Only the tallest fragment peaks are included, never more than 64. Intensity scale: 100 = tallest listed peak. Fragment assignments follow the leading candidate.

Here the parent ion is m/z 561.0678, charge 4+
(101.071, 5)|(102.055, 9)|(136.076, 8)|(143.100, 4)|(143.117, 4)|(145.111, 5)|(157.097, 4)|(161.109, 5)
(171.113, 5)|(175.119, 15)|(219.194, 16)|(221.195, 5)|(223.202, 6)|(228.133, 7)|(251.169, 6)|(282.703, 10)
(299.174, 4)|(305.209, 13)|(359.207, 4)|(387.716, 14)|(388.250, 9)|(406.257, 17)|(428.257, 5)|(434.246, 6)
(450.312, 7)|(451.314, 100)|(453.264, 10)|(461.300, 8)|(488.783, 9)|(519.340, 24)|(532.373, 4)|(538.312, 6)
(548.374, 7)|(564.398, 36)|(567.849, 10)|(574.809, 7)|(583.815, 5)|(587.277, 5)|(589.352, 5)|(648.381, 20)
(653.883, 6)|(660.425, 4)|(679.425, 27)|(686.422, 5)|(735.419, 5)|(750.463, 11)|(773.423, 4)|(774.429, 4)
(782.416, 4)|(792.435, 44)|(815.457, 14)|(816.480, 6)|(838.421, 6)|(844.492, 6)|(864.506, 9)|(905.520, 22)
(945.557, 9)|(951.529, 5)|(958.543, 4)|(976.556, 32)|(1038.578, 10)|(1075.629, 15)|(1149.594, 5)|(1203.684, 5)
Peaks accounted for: 101.071 -> imm Q | 102.055 -> imm E | 143.117 -> GL-CO internal | 171.113 -> GL internal | 228.133 -> VQ internal | 282.703 -> y2++ | 305.209 -> cleaved tag | 406.257 -> b1 | 451.314 -> y1 | 519.340 -> b2 | 564.398 -> y2 | 574.809 -> y8-H2O++ | 583.815 -> y8++ | 648.381 -> b3 | 679.425 -> y3 | 735.419 -> b4 | 750.463 -> y4 | 774.429 -> b5-H2O | 792.435 -> b5 | 864.506 -> y5 | 905.520 -> b6 | 951.529 -> y6 | 958.543 -> b7-H2O | 976.556 -> b7 | 1038.578 -> y7 | 1075.629 -> b8 | 1149.594 -> y8-NH3 | 1203.684 -> b9
Putative peptide: (itraq8)-TLESGLAVQSSNADLK(itraq8)
Certainty: almost certain, 99%
Modified residues: an iTRAQ 8-plex tag on the N-terminus and an iTRAQ 8-plex tag on K16; Theoretical neutral mass: 2240.2473 Da; Backbone bonds with an ion: 15 of 15; Protein: Uncharacterized protein (PTTT1_LOCUS17549, A0A8J9X3T6); Position in protein: 96-111; Organism: Phaeodactylum tricornutum; Precursor neutral mass: 2240.242 Da; Order not fixed by the main ion series: none

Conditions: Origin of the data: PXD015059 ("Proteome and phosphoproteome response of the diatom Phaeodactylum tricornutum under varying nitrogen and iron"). Sample organism: Phaeodactylum tricornutum. The sample: material: cells. Digestion enzyme: trypsin. Acquired on LTQ Orbitrap Velos.